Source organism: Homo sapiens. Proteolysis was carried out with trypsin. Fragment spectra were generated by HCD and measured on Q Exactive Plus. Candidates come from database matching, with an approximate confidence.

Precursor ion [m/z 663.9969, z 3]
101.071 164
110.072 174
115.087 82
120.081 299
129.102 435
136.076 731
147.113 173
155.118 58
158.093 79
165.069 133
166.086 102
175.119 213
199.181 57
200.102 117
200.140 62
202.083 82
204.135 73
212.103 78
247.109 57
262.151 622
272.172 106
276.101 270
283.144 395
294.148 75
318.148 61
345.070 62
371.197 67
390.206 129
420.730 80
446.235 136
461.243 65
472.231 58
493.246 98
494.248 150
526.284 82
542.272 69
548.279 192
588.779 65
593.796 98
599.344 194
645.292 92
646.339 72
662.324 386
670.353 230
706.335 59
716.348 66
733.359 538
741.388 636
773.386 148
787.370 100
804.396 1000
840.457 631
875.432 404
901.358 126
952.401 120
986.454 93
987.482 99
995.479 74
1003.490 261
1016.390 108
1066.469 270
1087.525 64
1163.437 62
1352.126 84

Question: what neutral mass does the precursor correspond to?
Using (m/z − 1.00728) × 3, the mass is 1988.969 Da.

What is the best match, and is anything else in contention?
KAQEAAAAVM[Oxidation]QAAANSAQSR (0.99)

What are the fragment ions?
imm Q (101.07), y1-NH3 (158.09), y1 (175.12), internal AQ (200.10), b2 (200.14), internal NS (202.08), internal VM[Oxidation] (247.11), y2 (262.15), internal M[Oxidation]Q (276.10), internal AVM[Oxidation] (318.15), b8^2 (371.20), y3 (390.21), b9^2 (420.73), y4 (461.24), y10-H2O^2 (493.25), b10^2 (494.25), y5 (548.28), b12^2 (593.80), y6-NH3 (645.29), y6 (662.32), b7 (670.35), y7 (733.36), b8 (741.39), y8-NH3 (787.37), y8 (804.40), b9 (840.46), y9 (875.43), y10-NH3 (986.45), b10 (987.48), y10 (1003.49)

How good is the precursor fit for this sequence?
m/z (calc) = 663.9972; error = -0.5 ppm.

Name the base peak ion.
The ion at m/z 804.396 is y8, corresponding to the last 8 residues (AANSAQSR), charge 1+.

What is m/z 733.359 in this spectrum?
Peak at m/z 733.359, assigned y7: the last 7 residues (ANSAQSR), charge 1+.